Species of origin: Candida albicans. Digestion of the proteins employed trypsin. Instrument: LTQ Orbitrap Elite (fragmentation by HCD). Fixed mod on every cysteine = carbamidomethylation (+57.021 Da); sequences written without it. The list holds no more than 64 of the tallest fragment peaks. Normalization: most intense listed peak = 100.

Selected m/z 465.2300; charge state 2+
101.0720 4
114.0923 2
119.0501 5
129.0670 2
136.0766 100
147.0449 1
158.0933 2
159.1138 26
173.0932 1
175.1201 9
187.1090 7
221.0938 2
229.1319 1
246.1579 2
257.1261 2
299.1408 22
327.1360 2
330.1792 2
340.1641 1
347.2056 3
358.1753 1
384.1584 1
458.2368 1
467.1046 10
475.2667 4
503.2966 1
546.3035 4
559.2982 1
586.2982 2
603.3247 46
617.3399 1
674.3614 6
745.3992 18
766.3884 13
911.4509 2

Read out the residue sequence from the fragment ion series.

The precursor appears at m/z 465.2300 with charge 2+; its neutral mass is 928.445 Da.

y ladder (C-terminus first), start = water + proton (19.018):
y1 175.1201: +156.1023 = R
y2 246.1579: +71.0378 = A
y3 347.2056: +101.0477 = T
y4 475.2667: +128.0611 = Q
y5 546.3035: +71.0368 = A
y6 603.3247: +57.0212 = G
y7 766.3884: +163.0637 = Y
Subtracting the last y ion from MH+: 163.06 = Y

b ions read from the N-terminal end; the starting point is a proton (1.007):
b2 327.1360: +326.1287 = maybe Y + Y
b3 384.1584: +57.0224 = G

Peptide match YYGAQTAR; calc. mass 928.440 Da.

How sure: confident, 99%
Identified fragments:
175.1201,y1
246.1579,y2
347.2056,y3
475.2667,y4
546.3035,y5
603.3247,y6
766.3884,y7
327.1360,b2
384.1584,b3
158.0933,y1-NH3
229.1319,y2-NH3
330.1792,y3-NH3
458.2368,y4-NH3
586.2982,y6-NH3
299.1408,a2
129.0670,internal GA
173.0932,internal TA
221.0938,internal YG
257.1261,internal GAQ
358.1753,internal GAQT
101.0720,immonium Q
136.0766,immonium Y